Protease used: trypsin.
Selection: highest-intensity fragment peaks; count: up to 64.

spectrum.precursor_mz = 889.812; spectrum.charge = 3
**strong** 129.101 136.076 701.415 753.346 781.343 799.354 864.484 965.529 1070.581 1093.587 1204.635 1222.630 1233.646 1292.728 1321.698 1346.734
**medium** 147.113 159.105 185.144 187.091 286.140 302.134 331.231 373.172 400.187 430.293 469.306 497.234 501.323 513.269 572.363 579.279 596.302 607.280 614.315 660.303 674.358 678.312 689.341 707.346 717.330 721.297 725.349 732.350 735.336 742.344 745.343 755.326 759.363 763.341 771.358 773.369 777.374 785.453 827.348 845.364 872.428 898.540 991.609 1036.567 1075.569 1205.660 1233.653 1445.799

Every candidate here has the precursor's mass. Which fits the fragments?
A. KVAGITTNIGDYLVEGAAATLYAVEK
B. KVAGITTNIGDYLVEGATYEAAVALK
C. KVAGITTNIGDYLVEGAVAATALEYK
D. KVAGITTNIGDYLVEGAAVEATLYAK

B, peptide KVAGITTNIGDYLVEGATYEAAVALK. Ion matches (b and y): 13 for A, 15 for B, 13 for C and 13 for D.

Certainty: 99%
Peaks accounted for: 147.113 (y1); 331.231 (y3); 701.415 (y7); 864.484 (y8); 965.529 (y9); 1036.567 (y10); 1093.587 (y11); 1222.630 (y12); 1321.698 (y13); 785.453 (b8); 898.540 (b9); 1070.581 (b11); 1233.646 (b12); 1346.734 (b13); 1445.799 (b14); 129.101 (y1-H2O); 1075.569 (y11-H2O); 1205.660 (a12); 286.140 (int. IGD); 136.076 (Y immonium)